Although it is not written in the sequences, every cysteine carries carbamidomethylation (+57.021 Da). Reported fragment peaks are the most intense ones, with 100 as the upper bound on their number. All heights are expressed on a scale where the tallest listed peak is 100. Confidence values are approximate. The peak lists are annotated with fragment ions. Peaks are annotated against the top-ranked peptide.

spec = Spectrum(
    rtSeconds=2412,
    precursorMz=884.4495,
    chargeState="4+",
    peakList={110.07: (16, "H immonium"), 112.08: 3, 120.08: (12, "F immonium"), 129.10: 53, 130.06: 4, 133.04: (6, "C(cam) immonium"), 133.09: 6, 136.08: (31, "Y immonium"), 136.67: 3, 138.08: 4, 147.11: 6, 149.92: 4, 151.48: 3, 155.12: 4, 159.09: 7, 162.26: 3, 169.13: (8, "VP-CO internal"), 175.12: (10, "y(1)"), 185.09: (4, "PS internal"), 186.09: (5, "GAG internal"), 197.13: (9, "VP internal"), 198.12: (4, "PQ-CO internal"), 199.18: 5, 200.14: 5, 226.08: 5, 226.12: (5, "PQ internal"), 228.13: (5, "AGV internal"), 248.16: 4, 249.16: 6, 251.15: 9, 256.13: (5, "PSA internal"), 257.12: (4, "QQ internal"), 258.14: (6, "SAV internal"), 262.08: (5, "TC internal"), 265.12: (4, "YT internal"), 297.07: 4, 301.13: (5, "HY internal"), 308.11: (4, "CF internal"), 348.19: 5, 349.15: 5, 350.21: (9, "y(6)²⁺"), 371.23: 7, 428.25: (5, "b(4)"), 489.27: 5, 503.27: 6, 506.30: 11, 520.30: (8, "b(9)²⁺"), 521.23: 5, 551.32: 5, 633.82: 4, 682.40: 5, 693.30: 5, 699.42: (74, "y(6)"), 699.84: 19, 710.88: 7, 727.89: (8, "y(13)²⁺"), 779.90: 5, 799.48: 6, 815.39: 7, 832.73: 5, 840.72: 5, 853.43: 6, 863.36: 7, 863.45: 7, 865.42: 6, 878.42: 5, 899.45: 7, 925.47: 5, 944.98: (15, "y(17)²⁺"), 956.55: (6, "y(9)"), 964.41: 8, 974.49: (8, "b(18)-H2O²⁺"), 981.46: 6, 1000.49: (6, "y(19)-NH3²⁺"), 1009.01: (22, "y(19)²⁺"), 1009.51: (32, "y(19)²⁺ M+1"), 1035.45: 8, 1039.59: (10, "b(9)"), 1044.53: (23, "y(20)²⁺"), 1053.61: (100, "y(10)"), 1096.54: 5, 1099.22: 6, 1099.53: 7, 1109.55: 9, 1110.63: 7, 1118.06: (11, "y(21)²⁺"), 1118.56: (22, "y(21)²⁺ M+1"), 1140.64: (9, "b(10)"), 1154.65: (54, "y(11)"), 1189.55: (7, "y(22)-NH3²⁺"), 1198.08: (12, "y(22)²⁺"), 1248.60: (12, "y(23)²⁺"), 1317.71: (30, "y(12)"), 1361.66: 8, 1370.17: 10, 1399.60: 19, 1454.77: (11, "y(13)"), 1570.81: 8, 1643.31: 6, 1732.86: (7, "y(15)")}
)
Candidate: KLADKNQQLTCFAGAGVYDHYTPSAVPQIVSR 0.90
PTMs: only the fixed ones; Molecular formula: C156H244N44O48S; Calculated mass: 3533.7725 Da; Intensity explained: 62%; Cleavages seen: 15 of 31; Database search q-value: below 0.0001; Precursor neutral mass: 3533.769 Da; Order not fixed by the main ion series: K1-D4, K5-L9, G14-A15, G16-V17, Y18-D19, S24-V26, P27-S31

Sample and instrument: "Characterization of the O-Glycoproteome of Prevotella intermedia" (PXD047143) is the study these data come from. This sample is of Prevotella intermedia ATCC 25611 = DSM 20706 origin. The protease used was trypsin. Tandem mass spectra were obtained on Orbitrap Fusion Lumos.